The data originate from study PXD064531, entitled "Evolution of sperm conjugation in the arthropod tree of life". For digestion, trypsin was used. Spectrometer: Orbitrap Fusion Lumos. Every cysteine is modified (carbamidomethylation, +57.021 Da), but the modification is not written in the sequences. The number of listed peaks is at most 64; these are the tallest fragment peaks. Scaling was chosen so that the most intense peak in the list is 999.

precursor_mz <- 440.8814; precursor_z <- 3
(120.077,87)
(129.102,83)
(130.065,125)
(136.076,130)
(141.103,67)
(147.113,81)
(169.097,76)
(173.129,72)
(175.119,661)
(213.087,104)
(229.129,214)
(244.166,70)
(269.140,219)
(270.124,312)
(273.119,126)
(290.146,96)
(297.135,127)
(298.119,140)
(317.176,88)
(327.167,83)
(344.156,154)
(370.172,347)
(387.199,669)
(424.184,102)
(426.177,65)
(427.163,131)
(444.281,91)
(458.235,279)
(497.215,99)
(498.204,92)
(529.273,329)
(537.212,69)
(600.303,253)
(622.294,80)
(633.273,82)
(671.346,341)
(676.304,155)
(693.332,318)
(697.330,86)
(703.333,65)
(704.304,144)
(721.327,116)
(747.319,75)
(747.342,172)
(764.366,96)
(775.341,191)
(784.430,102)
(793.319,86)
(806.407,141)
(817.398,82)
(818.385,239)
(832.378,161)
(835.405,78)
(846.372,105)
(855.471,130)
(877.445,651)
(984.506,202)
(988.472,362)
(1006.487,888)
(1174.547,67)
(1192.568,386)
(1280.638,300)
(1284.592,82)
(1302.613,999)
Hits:
  QWEAIAAAAPDR, carrying a sodium ion in place of a proton (+21.982 Da) at an undetermined site (90%)
Neutral mass: 1319.622 Da
Peak assignments:
(120.077,87) <n/a>
(129.102,83) <n/a>
(130.065,125) <n/a>
(136.076,130) <n/a>
(141.103,67) <internal AP-CO>
(147.113,81) <n/a>
(169.097,76) <internal AP>
(173.129,72) <n/a>
(175.119,661) <y1>
(213.087,104) <internal PD>
(229.129,214) <n/a>
(244.166,70) <n/a>
(269.140,219) <n/a>
(270.124,312) <n/a>
(273.119,126) <y2-NH3>
(290.146,96) <y2>
(297.135,127) <b2-H2O>
(298.119,140) <b2-NH3>
(317.176,88) <n/a>
(327.167,83) <n/a>
(344.156,154) <n/a>
(370.172,347) <y3-NH3>
(387.199,669) <y3>
(424.184,102) <n/a>
(426.177,65) <n/a>
(427.163,131) <n/a>
(444.281,91) <n/a>
(458.235,279) <y4>
(497.215,99) <n/a>
(498.204,92) <n/a>
(529.273,329) <y5>
(537.212,69) <b4>
(600.303,253) <y6>
(622.294,80) <n/a>
(633.273,82) <n/a>
(671.346,341) <y7>
(676.304,155) <n/a>
(693.332,318) <a6>
(697.330,86) <n/a>
(703.333,65) <n/a>
(704.304,144) <b6-NH3>
(721.327,116) <b6>
(747.319,75) <n/a>
(747.342,172) <n/a>
(764.366,96) <n/a>
(775.341,191) <b7-NH3>
(784.430,102) <y8>
(793.319,86) <n/a>
(806.407,141) <n/a>
(817.398,82) <n/a>
(818.385,239) <n/a>
(832.378,161) <n/a>
(835.405,78) <n/a>
(846.372,105) <b8-NH3>
(855.471,130) <y9>
(877.445,651) <n/a>
(984.506,202) <n/a>
(988.472,362) <y10-H2O>
(1006.487,888) <y10>
(1174.547,67) <n/a>
(1192.568,386) <y11>
(1280.638,300) <n/a>
(1284.592,82) <n/a>
(1302.613,999) <n/a>